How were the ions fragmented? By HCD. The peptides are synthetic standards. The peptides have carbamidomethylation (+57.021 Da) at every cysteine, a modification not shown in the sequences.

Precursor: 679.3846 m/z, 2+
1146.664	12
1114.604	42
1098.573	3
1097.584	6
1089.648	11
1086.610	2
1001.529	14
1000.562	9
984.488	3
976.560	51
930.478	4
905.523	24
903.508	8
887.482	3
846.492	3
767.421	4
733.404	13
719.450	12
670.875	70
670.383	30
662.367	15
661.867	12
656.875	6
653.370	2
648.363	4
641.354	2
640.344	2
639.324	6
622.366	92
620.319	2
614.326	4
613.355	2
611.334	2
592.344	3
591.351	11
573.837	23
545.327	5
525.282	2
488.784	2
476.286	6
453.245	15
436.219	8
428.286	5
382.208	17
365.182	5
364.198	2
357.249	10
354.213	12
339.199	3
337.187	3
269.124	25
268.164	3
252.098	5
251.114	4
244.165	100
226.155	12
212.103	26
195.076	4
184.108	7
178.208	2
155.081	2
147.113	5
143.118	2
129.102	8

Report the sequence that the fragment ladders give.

Neutral mass 1356.755 Da (precursor m/z 679.3846, 2+).

Reading the y ions from the C-terminus, with water plus a proton (19.018) as the start:
y1 147.113: +128.095 = K
y2 244.165: +97.052 = P
y3 357.249: +113.084 = L/I
y4 428.286: +71.037 = A
y5 591.351: +163.065 = Y
y6 719.450: +128.099 = K
y7 905.523: +186.073 = W
y8 976.560: +71.037 = A
y9 1089.648: +113.088 = L/I
y10 1146.664: +57.016 = G
Mass difference, last y ion to MH+: 211.10 = tentatively N + P, order unknown

The b series goes from the N-terminus, and its starting value is a proton (1.007):
b2 212.103: +211.096 = tentatively N + P, order unknown
b3 269.124: +57.021 = G
b4 382.208: +113.084 = L/I
b5 453.245: +71.037 = A
b6 639.324: +186.079 = W
b7 767.421: +128.097 = K
b8 930.478: +163.057 = Y
b9 1001.529: +71.051 = A
b10 1114.604: +113.075 = L/I
Going from the last b ion to the whole peptide (MH+ minus water): 225.15 = tentatively K + P, order unknown

Reading, N- to C-terminus: [211.096]GLAWKYALPK (unresolved stretches are given as masses). L is written for L/I.

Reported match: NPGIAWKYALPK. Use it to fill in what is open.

Gap 211.096 -> NP (211.096)
The whole peptide comes to 1356.755 Da, against 1356.755 measured.

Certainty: firm, 99%
Peaks accounted for: y2 (244.17) | y11(2+) (622.37) | parent-NH3(2+) (670.88) | y8 (976.56) | b10 (1114.60) | parent-H2O(2+) (670.38) | b2 (212.10) | b3 (269.12) | y7 (905.52) | y10(2+) (573.84) | b4 (382.21) | b5 (453.25) | b9 (1001.53) | a4 (354.21) | y6 (719.45) | y10 (1146.66) | y2-H2O (226.16) | y9 (1089.65) | y5 (591.35) | y3 (357.25) | b5-NH3 (436.22) | y1-H2O (129.10) | a2 (184.11) | b6 (639.32) | int(KYAL) (476.29) | b10-NH3 (1097.58) | y1 (147.11) | b3-NH3 (252.10) | b4-NH3 (365.18) | y4 (428.29) | y9(2+) (545.33) | b2-NH3 (195.08) | b3-H2O (251.11) | b7 (767.42) | b8 (930.48) | int(PGI) (268.16) | b9-NH3 (984.49) | int(PG) (155.08) | a6 (611.33) | a10 (1086.61) | b4-H2O (364.20) | int(PGIAW) (525.28) | y8(2+) (488.78)